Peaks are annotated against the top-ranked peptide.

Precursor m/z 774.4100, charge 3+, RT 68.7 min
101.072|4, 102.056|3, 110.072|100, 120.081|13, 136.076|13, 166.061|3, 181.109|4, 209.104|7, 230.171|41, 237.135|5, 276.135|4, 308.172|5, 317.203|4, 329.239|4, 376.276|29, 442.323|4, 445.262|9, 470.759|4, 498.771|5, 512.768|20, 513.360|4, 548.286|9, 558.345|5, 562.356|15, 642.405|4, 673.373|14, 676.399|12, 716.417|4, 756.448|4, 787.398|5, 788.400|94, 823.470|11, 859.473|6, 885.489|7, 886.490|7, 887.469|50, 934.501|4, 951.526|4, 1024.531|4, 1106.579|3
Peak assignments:
| m/z | ion |
|---|---|
| 101.072 | Imm-Q |
| 110.072 | Imm-H |
| 120.081 | Imm-F |
| 181.109 | HA-CO internal |
| 209.104 | HA internal |
| 230.171 | tag ion |
| 237.135 | VH internal |
| 276.135 | FQ internal |
| 308.172 | VHA internal |
| 317.203 | b1 |
| 376.276 | y1 |
| 445.262 | b2 |
| 512.768 | b7^2 |
| 548.286 | b8^2 |
| 558.345 | b3 |
| 562.356 | y2 |
| 673.373 | b4 |
| 676.399 | y3 |
| 788.400 | b5 |
| 823.470 | y4 |
| 859.473 | a6 |
| 887.469 | b6 |
| 934.501 | y5-NH3 |
| 951.526 | y5 |
| 1024.531 | b7 |
Top hit: [TMT6plex]-SQLDDVHAFQQFNWK[TMT6plex] [confident]
Modified residues: a TMT 6/10/11-plex tag on the N-terminus and a TMT 6/10/11-plex tag on K15
Molecular formula: C101[13C]8H159N25[15N]2O29
Calculated mass: 2320.2006 Da
Precursor mass error: +3.3 ppm
Backbone bonds with an ion: 13 of 14
Taxon: Mus musculus
Measured neutral mass: 2320.208 Da
Order not fixed by the main ion series: F9-Q10

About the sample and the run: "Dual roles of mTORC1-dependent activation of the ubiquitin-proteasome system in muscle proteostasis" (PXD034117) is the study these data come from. Taxon: Mus musculus. Conditions of this sample: material: skeletal muscle. Protease: trypsin. Instrument: Q Exactive HF.